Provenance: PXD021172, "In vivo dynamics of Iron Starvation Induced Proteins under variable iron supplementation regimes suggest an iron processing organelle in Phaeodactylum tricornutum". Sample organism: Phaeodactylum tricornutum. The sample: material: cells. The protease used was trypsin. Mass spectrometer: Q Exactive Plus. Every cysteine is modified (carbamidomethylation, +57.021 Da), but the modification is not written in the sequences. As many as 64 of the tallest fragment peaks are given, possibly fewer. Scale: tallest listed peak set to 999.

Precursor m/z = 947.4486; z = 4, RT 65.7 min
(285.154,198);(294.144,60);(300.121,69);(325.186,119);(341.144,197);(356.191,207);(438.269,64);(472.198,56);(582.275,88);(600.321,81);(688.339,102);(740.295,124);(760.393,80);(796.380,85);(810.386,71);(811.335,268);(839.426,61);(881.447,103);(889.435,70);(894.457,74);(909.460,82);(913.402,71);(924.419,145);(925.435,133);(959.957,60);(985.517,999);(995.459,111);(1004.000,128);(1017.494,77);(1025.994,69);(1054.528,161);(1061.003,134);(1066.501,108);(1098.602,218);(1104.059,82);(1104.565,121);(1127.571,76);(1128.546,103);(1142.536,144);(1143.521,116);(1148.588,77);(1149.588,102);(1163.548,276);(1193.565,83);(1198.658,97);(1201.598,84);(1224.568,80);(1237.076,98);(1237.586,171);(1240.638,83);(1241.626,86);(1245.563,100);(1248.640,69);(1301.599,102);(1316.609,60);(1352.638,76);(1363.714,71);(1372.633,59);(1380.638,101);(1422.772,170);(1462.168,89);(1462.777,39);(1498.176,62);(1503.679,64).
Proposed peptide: LFAEHADEPVDVTFLHNNAYPNEPAALAECFER (90%)
Modifications: only the fixed ones
Chemical formula: C169H244N44O54S
Mass error: +6.1 ppm
Matched intensity: 27%
Cleavages seen: 10 of 32
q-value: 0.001
Source protein: Gfo/Idh/MocA-like oxidoreductase N-terminal domain-containing protein (PHATR_33118, B5Y4E2)
Protein positions: 174-206
Species: Phaeodactylum tricornutum
Observed mass: 3785.765 Da
Fragment assignments: 740.295 [y5], 811.335 [y6], 924.419 [y7], 995.459 [y8], 1066.501 [y9], 1163.548 [y10], 582.275 [y10 2+], 1503.679 [y13], 913.402 [b8], 1224.568 [b11], 1061.003 [b19 2+], 1142.536 [b20 2+], 1380.638 [y24-NH3 2+], 959.957 [b17-NH3 2+], 1352.638 [b24-NH3 2+], 341.144 [PNE internal]